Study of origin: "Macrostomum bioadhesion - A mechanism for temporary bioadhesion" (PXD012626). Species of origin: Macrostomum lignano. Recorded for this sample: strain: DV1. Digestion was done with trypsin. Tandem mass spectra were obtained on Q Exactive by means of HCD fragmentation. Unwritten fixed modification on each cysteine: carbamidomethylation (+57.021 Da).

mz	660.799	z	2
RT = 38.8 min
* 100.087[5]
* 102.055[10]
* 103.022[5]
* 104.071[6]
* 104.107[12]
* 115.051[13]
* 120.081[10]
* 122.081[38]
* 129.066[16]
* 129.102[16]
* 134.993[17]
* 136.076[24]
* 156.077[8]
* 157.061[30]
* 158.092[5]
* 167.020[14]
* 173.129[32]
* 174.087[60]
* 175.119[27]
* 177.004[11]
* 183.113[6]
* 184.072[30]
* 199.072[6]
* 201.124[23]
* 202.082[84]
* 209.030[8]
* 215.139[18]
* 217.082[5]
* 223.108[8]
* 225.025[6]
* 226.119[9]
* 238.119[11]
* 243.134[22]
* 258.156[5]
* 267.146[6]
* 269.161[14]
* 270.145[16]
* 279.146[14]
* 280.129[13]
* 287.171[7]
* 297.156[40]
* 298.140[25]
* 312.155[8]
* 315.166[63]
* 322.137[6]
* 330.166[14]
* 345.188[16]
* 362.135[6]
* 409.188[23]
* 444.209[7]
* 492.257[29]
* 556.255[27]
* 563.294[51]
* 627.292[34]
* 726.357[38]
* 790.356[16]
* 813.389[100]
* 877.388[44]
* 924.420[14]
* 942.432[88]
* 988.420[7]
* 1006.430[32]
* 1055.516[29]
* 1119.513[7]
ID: NSLESYAFSM[+15.9949]R
Estimated confidence: confident
Also possible: n/a
Mods: oxidation on M10; Formula: C56H85N15O20S; Observed mass: 1319.583 Da; Order taken from the database: N1-S2, S9-M10
Assigned peaks:
175.12: y1 +R
409.19: y3 +SM[+15.9949]
556.26: y4 +F
627.29: y5 +A
790.36: y6 +Y
877.39: y7 +S
1006.43: y8 +E
1119.51: y9 +L
202.08: b2 +NS
315.17: b3 +L
444.21: b4 +E
158.09: y1-NH3
258.16: y2-CH4SO
345.19: y3-CH4SO
492.26: y4-CH4SO
563.29: y5-CH4SO
726.36: y6-CH4SO
813.39: y7-CH4SO
942.43: y8-CH4SO
988.42: y8-H2O
1055.52: y9-CH4SO
184.07: b2-H2O
297.16: b3-H2O
298.14: b3-NH3
174.09: a2
287.17: a3
173.13: SL-CO internal
183.11: SL-H2O internal
199.07: ES-H2O internal
201.12: SL internal
215.14: LE-CO internal
217.08: ES internal
243.13: LE internal
312.16: SLE-H2O internal
330.17: SLE internal
102.06: immonium E
120.08: immonium F
136.08: immonium Y